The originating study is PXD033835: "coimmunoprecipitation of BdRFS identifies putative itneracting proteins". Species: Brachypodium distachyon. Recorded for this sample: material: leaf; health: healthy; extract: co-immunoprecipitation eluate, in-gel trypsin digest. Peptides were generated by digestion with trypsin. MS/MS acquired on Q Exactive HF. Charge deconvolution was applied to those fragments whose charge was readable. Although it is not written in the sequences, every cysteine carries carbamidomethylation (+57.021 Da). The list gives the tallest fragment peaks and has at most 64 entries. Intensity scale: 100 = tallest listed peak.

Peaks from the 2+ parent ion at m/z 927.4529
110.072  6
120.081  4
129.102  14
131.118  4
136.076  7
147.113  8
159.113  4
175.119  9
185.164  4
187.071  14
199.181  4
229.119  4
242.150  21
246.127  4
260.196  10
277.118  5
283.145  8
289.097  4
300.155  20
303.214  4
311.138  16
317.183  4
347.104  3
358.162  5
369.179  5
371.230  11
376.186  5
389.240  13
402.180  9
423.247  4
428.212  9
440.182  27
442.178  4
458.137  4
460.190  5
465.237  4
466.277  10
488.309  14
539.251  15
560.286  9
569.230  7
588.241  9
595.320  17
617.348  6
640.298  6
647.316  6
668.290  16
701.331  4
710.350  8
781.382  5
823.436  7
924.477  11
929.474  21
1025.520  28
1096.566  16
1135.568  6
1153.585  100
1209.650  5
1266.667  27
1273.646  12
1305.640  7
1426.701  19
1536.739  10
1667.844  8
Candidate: GELQCIGATTLDEYRK
Conf.: 0.70
Lower-ranked matches: GELQCIGATTIDEYRK 0.30
Neutral mass: 1852.891 Da
Peaks accounted for, assuming the first: 147.113 (y1), 303.214 (y2), 466.277 (y3), 595.320 (y4), 710.350 (y5), 823.436 (y6), 924.477 (y7), 1025.520 (y8), 1096.566 (y9), 1153.585 (y10), 1266.667 (y11), 1426.701 (y12), 1667.844 (y14), 187.071 (b2), 300.155 (b3), 428.212 (b4), 588.241 (b5), 701.331 (b6), 129.102 (y1-H2O), 1135.568 (y10-H2O), 1536.739 (y13-H2O), 229.119 (internal-LD), 242.150 (internal-LQ), 289.097 (internal-QC), 358.162 (internal-LDE), 402.180 (internal-LQC), 136.076 (immonium Y)